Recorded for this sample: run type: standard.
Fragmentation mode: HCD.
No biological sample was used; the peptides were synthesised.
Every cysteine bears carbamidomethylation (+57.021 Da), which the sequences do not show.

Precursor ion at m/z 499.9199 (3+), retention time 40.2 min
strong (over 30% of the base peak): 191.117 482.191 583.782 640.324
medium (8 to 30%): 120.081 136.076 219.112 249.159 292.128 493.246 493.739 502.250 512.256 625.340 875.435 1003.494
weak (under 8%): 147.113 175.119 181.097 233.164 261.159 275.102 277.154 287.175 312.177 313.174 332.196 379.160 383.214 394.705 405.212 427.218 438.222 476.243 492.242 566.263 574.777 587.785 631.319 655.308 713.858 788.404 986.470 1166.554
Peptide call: AFIYQSYLEAHR, 0.99
PTMs: none
Formula: C70H100N18O19
Precursor error: -2.2 ppm
Bond coverage: 11 of 11
Neutral mass: 1496.738 Da
Peak labels:
m/z 120.081: immonium F
m/z 136.076: immonium Y
m/z 175.119: y1
m/z 191.117: a2
m/z 219.112: b2
m/z 233.164: FI-CO internal
m/z 249.159: IY-CO internal
m/z 261.159: FI internal
m/z 277.154: IY internal
m/z 292.128: YQ internal
m/z 312.177: y2
m/z 313.174: y5++
m/z 332.196: b3
m/z 379.160: YQS internal
m/z 383.214: y3
m/z 394.705: y6++
m/z 405.212: IYQ internal
m/z 427.218: y10+++
m/z 438.222: y7++
m/z 476.243: y11+++
m/z 492.242: IYQS internal
m/z 493.246: y8-H2O++
m/z 493.739: y8-NH3++
m/z 502.250: y8++
m/z 512.256: y4
m/z 574.777: y9-H2O++
m/z 583.782: y9++
m/z 625.340: y5
m/z 631.319: y10-H2O++
m/z 640.324: y10++
m/z 713.858: y11++
m/z 788.404: y6
m/z 875.435: y7
m/z 986.470: y8-NH3
m/z 1003.494: y8
m/z 1166.554: y9